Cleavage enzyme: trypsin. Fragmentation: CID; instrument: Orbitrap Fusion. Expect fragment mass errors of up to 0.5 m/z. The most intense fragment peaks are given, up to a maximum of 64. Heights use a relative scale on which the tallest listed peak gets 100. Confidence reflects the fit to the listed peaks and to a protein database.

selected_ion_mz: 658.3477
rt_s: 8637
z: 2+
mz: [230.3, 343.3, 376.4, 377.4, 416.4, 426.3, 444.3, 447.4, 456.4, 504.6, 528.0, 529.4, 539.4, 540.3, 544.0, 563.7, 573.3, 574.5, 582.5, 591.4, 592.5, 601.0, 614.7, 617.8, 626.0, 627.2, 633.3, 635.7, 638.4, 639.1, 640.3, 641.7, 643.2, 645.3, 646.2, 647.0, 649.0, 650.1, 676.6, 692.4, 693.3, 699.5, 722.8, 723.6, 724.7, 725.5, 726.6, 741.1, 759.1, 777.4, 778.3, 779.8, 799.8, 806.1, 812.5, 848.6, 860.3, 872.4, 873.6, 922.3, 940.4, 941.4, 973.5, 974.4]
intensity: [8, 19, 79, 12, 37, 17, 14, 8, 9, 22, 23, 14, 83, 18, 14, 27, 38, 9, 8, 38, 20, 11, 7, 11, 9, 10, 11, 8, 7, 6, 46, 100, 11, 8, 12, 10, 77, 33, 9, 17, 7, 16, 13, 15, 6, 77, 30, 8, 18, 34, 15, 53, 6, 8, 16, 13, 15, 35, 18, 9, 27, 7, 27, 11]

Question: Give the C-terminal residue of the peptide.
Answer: That is lysine (K).

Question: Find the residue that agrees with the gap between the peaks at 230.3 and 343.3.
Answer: Gap 113.0: leucine or isoleucine (L/I), residue mass 113.1.

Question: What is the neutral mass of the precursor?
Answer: From (m/z − 1.00728) × 2 we get 1314.681 Da.

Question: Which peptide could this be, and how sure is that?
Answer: DGGLTFWYK(tmt)
Match confidence: high, 99%

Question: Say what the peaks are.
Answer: b3 = 230.3; b4 = 343.3; y1 = 376.4; y1 isotope = 377.4; b5-H2O = 426.3; b5 = 444.3; y2 = 539.4; y2 isotope = 540.3; y6++ = 544.0; b6-H2O = 573.3; b6 = 591.4; y8++ = 601.0; parent-H2O++ = 649.0; y3 = 725.5; y3 isotope = 726.6; b7 = 777.4; b7 isotope = 778.3; y4 = 872.4; y4 isotope = 873.6; b8 = 940.4; b8 isotope = 941.4; y5 = 973.5; y5 isotope = 974.4

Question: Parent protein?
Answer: Prolyl endopeptidase FAP (Fap, P97321), residues 513 to 521.